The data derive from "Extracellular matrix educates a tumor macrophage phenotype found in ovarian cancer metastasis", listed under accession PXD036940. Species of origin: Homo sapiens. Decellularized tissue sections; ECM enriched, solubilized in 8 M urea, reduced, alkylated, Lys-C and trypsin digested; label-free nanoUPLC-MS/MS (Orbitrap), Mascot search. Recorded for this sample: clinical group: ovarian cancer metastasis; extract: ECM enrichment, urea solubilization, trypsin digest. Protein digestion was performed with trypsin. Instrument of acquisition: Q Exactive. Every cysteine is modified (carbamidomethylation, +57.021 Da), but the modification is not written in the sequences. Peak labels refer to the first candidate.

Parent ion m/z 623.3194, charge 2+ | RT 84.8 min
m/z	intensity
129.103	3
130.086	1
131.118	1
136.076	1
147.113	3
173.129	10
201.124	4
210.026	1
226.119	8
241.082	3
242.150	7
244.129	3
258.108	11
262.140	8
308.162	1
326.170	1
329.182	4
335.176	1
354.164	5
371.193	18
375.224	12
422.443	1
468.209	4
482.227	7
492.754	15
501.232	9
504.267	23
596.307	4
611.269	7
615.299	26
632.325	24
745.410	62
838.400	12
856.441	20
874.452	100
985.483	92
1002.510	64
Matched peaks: 129.103 is y1-H2O | 130.086 is y1-NH3 | 147.113 is y1 | 226.119 is b2-H2O | 242.150 is int. IQ | 244.129 is b2 | 258.108 is int. QE | 262.140 is y2 | 371.193 is int. IQE | 375.224 is y3 | 492.754 is y8-H2O++ | 501.232 is b4 | 504.267 is y4 | 596.307 is b5-H2O | 615.299 is y5-NH3 | 632.325 is y5 | 745.410 is y6 | 856.441 is y7-H2O | 874.452 is y7 | 985.483 is y8-NH3 | 1002.510 is y8
Candidates, best first:
- [Carbamyl]-SIQEIQELDK [85%]
Formula: C52H88N14O21; Monoisotopic mass: 1244.6248 Da; Precursor mass error: -0.5 ppm; Intensity explained: 89%; Bonds covered: 8 of 9; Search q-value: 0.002; From protein: Rho GDP-dissociation inhibitor 1 (ARHGDIA, P52565); Location: 34-43; Species: Homo sapiens; Neutral mass: 1244.624 Da; Residues whose order the peaks leave open: S1-I2